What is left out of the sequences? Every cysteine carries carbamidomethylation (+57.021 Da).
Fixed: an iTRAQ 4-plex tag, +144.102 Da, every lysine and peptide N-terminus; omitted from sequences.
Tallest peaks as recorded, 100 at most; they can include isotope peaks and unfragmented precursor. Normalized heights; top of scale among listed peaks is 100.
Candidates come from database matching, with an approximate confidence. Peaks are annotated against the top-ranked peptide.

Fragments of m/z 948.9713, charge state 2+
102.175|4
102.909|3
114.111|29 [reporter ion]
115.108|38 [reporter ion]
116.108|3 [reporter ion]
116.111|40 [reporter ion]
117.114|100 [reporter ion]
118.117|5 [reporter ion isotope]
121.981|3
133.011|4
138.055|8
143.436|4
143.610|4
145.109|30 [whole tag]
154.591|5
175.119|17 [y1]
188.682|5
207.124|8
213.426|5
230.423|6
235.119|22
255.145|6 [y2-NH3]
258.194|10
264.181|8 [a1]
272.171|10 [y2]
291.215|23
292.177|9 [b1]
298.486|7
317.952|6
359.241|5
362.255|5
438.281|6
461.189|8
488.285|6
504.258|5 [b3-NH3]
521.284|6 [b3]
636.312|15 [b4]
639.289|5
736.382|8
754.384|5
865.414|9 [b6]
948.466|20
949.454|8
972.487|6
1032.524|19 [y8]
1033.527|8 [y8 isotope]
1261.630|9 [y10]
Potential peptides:
1. FTQDTQPHYIYSPR - 0.90
Modified residues: only the fixed ones; Formula: C84[13C]3H125N22[15N]O25; Source protein: Cytoplasmic dynein 1 heavy chain 1 (Dync1h1, Q9JHU4); Residues: 2782-2795; Protein's organism: Mus musculus; Residues the ladder does not order: T2-Q3, T5-Q6, P7-S12

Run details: The sample was prepared from Mus musculus. Recorded for this sample: material: sperm; itraq mix: Cmtm4 knockout and wild type. Protease: trypsin. Measurements were performed with Q Exactive as the instrument.